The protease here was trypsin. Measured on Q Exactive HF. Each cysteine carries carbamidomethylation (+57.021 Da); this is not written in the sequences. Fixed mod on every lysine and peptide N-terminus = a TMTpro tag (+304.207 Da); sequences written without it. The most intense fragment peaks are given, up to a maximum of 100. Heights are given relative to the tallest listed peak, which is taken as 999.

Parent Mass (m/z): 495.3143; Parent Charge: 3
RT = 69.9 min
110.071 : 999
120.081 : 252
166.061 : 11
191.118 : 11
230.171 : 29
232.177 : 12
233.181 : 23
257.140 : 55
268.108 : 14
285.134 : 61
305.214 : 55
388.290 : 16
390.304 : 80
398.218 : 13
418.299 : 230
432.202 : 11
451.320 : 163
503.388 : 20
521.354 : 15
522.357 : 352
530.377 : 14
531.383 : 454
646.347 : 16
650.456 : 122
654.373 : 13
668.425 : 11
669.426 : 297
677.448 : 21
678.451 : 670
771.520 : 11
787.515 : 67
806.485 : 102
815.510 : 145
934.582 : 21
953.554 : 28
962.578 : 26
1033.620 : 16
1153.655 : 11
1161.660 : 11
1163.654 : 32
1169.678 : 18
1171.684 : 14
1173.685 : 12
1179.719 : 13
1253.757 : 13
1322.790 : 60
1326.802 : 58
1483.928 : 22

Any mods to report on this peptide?
No.

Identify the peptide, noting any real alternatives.
- ILFHFAK: 99%

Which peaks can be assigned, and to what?
451.32 (y1+), 522.36 (y2+), 669.43 (y3+), 806.49 (y4+), 953.55 (y5+), 418.30 (b1+), 531.38 (b2+), 678.45 (b3+), 815.51 (b4+), 962.58 (b5+), 1033.62 (b6+), 390.30 (a1+), 503.39 (a2+), 650.46 (a3+), 787.52 (a4+), 934.58 (a5+), 1483.93 (precursor+), 257.14 (int(FH-CO)), 285.13 (int(FH)), 398.22 (int(LFH)), 432.20 (int(FHF)), 110.07 (immonium H), 120.08 (immonium F), 305.21 (intact tag)

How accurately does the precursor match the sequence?
The m/z calculates to 495.3142, so the error is +0.2 ppm.